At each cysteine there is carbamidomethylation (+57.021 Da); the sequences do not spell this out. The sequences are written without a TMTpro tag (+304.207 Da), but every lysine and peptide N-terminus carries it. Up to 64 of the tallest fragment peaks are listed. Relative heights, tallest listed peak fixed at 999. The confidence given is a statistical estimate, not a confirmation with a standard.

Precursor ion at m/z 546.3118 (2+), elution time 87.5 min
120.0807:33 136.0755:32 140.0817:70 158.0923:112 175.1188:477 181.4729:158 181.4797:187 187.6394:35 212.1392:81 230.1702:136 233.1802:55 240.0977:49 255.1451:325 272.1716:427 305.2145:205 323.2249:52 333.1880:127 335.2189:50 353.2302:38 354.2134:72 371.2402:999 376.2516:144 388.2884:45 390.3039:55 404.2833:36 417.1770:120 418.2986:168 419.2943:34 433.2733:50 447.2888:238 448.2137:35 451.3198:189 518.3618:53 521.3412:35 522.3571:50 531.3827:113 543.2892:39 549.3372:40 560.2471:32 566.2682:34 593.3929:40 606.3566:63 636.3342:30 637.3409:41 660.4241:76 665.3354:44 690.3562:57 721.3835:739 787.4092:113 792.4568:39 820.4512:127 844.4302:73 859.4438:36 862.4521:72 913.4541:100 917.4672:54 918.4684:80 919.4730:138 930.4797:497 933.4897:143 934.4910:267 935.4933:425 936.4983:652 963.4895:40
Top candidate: PFGDVPR
Assignment confidence: very strong
Modifications: only the fixed ones
Formula: C44[13C]7H79N11[15N]2O13
Error: -0.5 ppm
Bonds covered: 6 of 6
Explained peaks: 120.08 [imm. F]; 158.09 [y(1)-NH3]; 175.12 [y(1)]; 255.15 [y(2)-NH3]; 272.17 [y(2)]; 305.21 [cleaved tag]; 353.23 [y(3)-H2O]; 354.21 [y(3)-NH3]; 371.24 [y(3)]; 521.34 [a(2)]; 543.29 [y(5)]; 549.34 [b(2)]; 606.36 [b(3)]; 690.36 [y(6)]; 721.38 [b(4)]; 792.46 [a(5)]; 820.45 [b(5)]

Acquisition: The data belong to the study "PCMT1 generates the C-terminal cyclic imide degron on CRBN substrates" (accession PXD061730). The study covers Homo sapiens and Mus musculus. Protease: trypsin. Data were collected with HCD fragmentation on Orbitrap Eclipse.